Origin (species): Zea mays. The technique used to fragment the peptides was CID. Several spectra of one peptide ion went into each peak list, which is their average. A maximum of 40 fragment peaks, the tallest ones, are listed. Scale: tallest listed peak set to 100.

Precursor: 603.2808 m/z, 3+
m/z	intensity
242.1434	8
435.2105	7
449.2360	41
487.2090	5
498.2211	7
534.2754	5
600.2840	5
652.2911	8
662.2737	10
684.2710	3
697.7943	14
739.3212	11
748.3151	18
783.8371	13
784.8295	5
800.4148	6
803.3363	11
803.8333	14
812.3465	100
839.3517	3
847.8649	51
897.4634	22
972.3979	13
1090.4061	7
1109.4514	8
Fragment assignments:
242.1434,b3
435.2105,y4
534.2754,y5
600.2840,b7
662.2737,y11++
697.7943,y12++
739.3212,y13-H2O++
748.3151,y13++
783.8371,y14++
803.3363,y15-H2O++
803.8333,y15-NH3++
812.3465,y7
839.3517,y16-NH3++
847.8649,y16++
972.3979,y8
1109.4514,y9
Suggested sequence: LAGATADVHC[+57.0215]YDVSSNK
Match confidence: high, 99%
Mods: carbamidomethylation on C10 | Formula: C75H118N22O28S | Explained intensity: 74% | Order taken from the database: A2-G3, Y11-D12, S14-K17